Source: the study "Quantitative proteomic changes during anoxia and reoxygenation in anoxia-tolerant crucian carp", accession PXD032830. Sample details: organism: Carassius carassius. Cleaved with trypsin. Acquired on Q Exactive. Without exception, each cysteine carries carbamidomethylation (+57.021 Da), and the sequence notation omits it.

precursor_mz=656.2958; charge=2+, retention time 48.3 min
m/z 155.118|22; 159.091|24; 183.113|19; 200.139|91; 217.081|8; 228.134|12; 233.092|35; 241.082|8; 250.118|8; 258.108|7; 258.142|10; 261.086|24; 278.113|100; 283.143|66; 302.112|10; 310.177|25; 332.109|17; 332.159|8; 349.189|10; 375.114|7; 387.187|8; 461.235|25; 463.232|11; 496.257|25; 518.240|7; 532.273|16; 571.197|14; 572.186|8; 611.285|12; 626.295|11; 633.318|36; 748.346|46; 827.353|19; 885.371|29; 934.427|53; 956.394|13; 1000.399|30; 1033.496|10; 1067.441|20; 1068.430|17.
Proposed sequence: NLQESEDWYK (prob. 0.75); alternatively NIQESEDWYK (prob. 0.25)
The I/L forms fit the peaks equally well.
Precursor neutral mass: 1310.577 Da
Interpreted peaks for the leading candidate:
mz,ion
159.09,imm(W)
200.14,a2
228.13,b2
310.18,y2
332.11,int(SED)
496.26,y3
611.29,y4
827.35,y6
956.39,y7
1067.44,y8-17
Looks chimeric with: YFDSGDYNMAK [z=2] - y3 349.19, y4 463.23, y5 626.30, y8 885.37, y9 1000.40